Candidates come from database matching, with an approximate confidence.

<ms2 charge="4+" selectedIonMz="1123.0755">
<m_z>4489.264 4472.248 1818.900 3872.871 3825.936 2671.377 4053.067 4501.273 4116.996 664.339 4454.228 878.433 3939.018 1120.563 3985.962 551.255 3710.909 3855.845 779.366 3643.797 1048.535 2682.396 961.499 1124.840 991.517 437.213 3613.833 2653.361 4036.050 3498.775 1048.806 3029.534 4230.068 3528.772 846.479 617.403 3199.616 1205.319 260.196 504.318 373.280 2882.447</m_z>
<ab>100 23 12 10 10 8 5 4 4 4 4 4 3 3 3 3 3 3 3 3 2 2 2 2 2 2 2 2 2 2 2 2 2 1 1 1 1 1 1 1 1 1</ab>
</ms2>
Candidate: LGEHNIDVLEGNEQFINAAK[Methyl]IITHPNFNGNTLDNDIMLIK
P(correct): 25%
Competing matches: LGEHNIDVLEGNE[Methyl]QFINAAKIITHPNFNGNTLDNDIMLIK (confidence 10%)
The doubt is over which residue is modified.
Neutral mass: 4488.273 Da
Assignments, assuming the first:
260.196: y2
373.280: y3
437.213: b4
504.318: y4
551.255: b5
617.403: y5
664.339: b6
779.366: b7
846.479: y7
878.433: b8
961.499: y8
991.517: b9
1048.535: b28+++
1120.563: b10
1818.900: y16
2653.361: b24-H2O
2671.377: b24
2882.447: b26
3029.534: b27
3498.775: y31
3528.772: b32
3643.797: b33
3710.909: y33
3825.936: y34
3855.845: b35-NH3
3872.871: b35
3939.018: y35
3985.962: b36
4036.050: y36-NH3
4053.067: y36
4116.996: b37
4230.068: b38
4489.264: precursor

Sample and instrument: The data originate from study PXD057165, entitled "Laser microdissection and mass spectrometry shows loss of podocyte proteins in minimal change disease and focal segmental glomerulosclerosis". Organism: Homo sapiens. Experimental condition: material: kidney glomeruli (laser-microdissected, FFPE biopsy); clinical group: primary focal segmental glomerulosclerosis. The digestion used trypsin. Note that the instrument was Q Exactive.